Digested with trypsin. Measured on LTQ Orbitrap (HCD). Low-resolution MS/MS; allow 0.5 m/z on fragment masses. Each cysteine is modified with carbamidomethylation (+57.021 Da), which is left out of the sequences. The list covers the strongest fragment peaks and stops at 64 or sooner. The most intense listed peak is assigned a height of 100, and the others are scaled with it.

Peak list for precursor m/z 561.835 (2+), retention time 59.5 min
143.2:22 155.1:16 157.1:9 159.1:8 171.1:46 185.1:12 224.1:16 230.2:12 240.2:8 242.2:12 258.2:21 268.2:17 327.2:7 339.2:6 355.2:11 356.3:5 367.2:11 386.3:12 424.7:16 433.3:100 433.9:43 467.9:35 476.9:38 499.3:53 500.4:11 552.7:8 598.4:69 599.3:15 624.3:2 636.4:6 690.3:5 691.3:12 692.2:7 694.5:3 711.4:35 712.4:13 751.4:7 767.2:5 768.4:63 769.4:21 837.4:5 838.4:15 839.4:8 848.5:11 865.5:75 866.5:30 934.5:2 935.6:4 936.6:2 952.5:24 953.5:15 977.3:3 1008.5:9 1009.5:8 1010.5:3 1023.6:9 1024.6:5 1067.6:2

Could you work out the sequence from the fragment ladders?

Precursor m/z = 561.835, charge = 2+, neutral mass = 1121.655 Da.

Beginning at water plus a proton (19.018), read the y ions from the C-terminus:
y 386.3: +367.3 = a stretch that the mass alone does not identify
y 499.3: +113.0 = L/I
y 598.4: +99.1 = V
y 711.4: +113.0 = L/I
y 768.4: +57.0 = G
y 865.5: +97.1 = P
y 952.5: +87.0 = S
y 1023.6: +71.1 = A
From the last y ion to the whole peptide (MH+): 99.1 = V

b series, N-terminal end first, starting from the mass of a proton (1.007):
b2 171.1: +170.1 = a gap (could be A + V, or G + L/I, in either order)
b3 258.2: +87.1 = S
b4 355.2: +97.0 = P
b 624.3: +269.1 = a gap (could be L/I + R, in either order)

So far the sequence reads VASPGLVL[367.3 Da], with masses in place of the unread parts. L = Leu or Ile.

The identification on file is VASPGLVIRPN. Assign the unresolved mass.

RPN weighs 367.197, for the gap of 367.3.
Peptide mass: 1121.656 Da (calculated).

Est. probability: 99%
Identified fragments: 386.3 y3 +RPN, 499.3 y4 +I, 598.4 y5 +V, 711.4 y6 +L, 768.4 y7 +G, 865.5 y8 +P, 433.3 y8++, 952.5 y9 +S, 476.9 y9++, 1023.6 y10 +A, 171.1 b2 +VA, 258.2 b3 +S, 355.2 b4 +P, 624.3 b7 +GLV, 694.5 y6-NH3, 751.4 y7-NH3, 848.5 y8-NH3, 934.5 y9-H2O, 935.6 y9-NH3, 467.9 y9-H2O++, 240.2 b3-H2O, 143.2 a2, 327.2 a4, 230.2 y2 or a3, 552.7 precursor-H2O++, 500.4 y4 isotope, 599.3 y5 isotope, 712.4 y6 isotope, 769.4 y7 isotope, 866.5 y8 isotope, 936.6 y9-NH3 isotope, 953.5 y9 isotope, 1024.6 y10 isotope